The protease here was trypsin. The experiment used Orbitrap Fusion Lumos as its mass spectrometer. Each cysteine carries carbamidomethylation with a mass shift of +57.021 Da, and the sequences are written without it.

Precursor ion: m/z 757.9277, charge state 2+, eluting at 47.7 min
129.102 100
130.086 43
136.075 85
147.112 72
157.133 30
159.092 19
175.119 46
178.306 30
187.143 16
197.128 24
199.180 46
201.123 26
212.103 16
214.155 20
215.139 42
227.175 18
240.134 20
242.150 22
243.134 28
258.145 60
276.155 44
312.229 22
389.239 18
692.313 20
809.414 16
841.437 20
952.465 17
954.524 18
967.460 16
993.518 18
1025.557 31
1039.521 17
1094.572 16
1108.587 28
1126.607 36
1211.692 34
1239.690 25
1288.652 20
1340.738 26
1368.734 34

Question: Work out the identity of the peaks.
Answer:
147.112 y1
276.155 y2
389.239 y3
227.175 b2
841.437 b7
954.524 b8
1025.557 b9
1126.607 b10
1239.690 b11
1368.734 b12
129.102 y1-H2O
130.086 y1-NH3
258.145 y2-H2O
1108.587 b10-H2O
199.180 a2
1211.692 a11
1340.738 a12
187.143 TL-CO internal
197.128 TL-H2O internal
215.139 TL internal
243.134 LE internal

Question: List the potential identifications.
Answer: ILDDDRIIATLEK (confidence 0.99)

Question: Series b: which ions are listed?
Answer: b2, b7, b8, b9, b10, b11 and b12.

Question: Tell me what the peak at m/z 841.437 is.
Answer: Ion: b7. m/z: 841.437. Corresponds to the first 7 residues (ILDDDRI), charge 1+.

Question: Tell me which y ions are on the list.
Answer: y1, y2 and y3.